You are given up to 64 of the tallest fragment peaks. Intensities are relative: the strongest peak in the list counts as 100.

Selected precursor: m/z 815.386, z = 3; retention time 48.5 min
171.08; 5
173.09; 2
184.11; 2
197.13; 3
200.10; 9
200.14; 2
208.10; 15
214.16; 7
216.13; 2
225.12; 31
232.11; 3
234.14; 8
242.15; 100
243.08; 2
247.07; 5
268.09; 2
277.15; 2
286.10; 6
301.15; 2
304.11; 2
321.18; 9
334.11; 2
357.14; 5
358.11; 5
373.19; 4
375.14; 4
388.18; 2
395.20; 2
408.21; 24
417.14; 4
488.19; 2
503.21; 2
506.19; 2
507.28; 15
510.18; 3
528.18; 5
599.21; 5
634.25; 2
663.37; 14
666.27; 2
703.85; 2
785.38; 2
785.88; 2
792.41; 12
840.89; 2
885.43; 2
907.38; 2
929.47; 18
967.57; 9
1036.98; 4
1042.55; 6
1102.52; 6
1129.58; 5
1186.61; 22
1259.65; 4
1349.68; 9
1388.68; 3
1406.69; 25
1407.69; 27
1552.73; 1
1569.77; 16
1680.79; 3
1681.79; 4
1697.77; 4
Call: LQMDSTAQYGYGSLHEGVVSSSK
Estimated confidence: almost certain
PTMs: none; Calculated monoisotopic mass: 2443.1326 Da; Bonds covered: 15 of 22; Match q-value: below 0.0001; From protein: Endolytic transglycosylase MltG (mltG, A0ACD4BB61); Residues: 401-423; Observed mass: 2443.136 Da; Order not fixed by the main ion series: L1-Q2, D4-Q8, G17-V18, S22-K23
Fragment annotation: [(173.09, "internal TA"), (200.10, "internal AQ"), (214.16, "a2"), (216.13, "y2-H2O"), (225.12, "b2-NH3"), (234.14, "y2"), (242.15, "b2"), (247.07, "internal MD"), (286.10, "internal DST-H2O"), (301.15, "internal TAQ"), (304.11, "internal DST"), (321.18, "y3"), (334.11, "internal MDS"), (373.19, "b3"), (388.18, "internal STAQ"), (395.20, "internal GSLH"), (408.21, "y4"), (507.28, "y5"), (663.37, "y7"), (703.85, "y14++"), (785.38, "y15++"), (785.88, "y15++ 13C"), (792.41, "y8"), (840.89, "y16-NH3++"), (929.47, "y9"), (1042.55, "y10"), (1129.58, "y11"), (1186.61, "y12"), (1349.68, "y13"), (1388.68, "y14-H2O"), (1406.69, "y14"), (1407.69, "y14 13C"), (1552.73, "y15-NH3"), (1569.77, "y15"), (1680.79, "y16-NH3"), (1681.79, "y16-NH3 13C")]

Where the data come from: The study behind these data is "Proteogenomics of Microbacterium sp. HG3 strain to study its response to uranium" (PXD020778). Taxon: Microbacterium sp. Sample details: strain: HG3. Digestion of the proteins employed trypsin. Run on Q Exactive HF.